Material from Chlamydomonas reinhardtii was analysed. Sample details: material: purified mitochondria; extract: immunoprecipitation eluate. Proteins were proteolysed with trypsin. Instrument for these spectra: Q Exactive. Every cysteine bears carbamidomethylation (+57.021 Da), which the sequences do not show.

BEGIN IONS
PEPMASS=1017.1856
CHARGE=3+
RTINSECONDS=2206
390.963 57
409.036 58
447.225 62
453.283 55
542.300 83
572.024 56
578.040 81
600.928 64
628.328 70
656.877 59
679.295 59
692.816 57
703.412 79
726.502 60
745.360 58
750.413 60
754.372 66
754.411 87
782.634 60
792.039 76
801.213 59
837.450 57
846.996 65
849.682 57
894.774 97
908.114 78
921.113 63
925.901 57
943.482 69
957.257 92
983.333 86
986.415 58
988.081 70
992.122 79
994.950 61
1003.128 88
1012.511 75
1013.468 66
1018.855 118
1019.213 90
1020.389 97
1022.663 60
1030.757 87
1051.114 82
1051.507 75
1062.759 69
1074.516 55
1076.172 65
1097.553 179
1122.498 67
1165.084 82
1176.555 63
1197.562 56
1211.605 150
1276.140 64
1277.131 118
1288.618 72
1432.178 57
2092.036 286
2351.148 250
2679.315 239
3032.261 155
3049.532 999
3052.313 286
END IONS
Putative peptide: SVALQEAGTTPSTSGQEQPSSAQLTPAHLR 60%
Precursor neutral mass: 3048.535 Da
Fragment assignments:
b6+	628.33
y24++	1211.61
y25++	1276.14
y20+	2092.04
y23+	2351.15
y26+	2679.32
precursor+	3049.53